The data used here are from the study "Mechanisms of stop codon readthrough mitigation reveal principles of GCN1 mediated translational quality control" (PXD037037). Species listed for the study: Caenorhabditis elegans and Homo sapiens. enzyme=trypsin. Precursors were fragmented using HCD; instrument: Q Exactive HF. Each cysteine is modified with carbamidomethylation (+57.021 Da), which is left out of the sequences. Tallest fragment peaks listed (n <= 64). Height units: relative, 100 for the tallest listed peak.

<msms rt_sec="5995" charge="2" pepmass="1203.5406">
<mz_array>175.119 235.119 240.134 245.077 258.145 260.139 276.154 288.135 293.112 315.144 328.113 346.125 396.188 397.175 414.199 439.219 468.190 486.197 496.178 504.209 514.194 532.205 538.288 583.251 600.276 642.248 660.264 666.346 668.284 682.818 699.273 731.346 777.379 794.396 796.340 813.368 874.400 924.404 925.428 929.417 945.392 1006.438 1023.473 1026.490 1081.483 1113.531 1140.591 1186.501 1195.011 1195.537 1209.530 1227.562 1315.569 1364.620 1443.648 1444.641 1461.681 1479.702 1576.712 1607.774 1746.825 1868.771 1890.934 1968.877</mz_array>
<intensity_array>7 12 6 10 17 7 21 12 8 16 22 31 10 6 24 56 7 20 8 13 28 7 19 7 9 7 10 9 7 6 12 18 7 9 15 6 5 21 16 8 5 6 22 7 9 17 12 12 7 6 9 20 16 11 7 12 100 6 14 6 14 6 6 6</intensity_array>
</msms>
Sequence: EDTWQGLDPHNSTMQQVYEK (prob. 99%)
PTMs: none; Elemental formula: C103H152N28O37S; Precursor mass error: +3.0 ppm; Intensity explained: 73%
Fragment ions: y12 = 1461.681, y3 = 439.219, b3 = 346.125, b4-H2O = 514.194, internal-QGLD = 414.199, b3-H2O = 328.113, y2 = 276.154, y10 = 1227.562, y4 = 538.288, y12++ = 731.346, y2-H2O = 258.145, y9 = 1113.531, y7 = 925.428, internal-WQ = 315.144, y15 = 1746.825, y13 = 1576.712, a4 = 504.209, y12-NH3 = 1444.641, internal-TW = 288.135, internal-PH = 235.119, b6-H2O = 699.273, y11 = 1364.620, b5 = 660.264, b2 = 245.077, y18++ = 1081.483, y5 = 666.346, y6 = 794.396, y16-NH3++ = 929.417, internal-YE = 293.112, internal-TW-CO = 260.139, y8 = 1026.490, b4 = 532.205, b5-H2O = 642.248, y6-NH3 = 777.379, prec-NH3++ = 1195.011, internal-PHNSTM = 668.284, y12-H2O = 1443.648, y11++ = 682.818, b16 = 1868.771, b8 = 945.392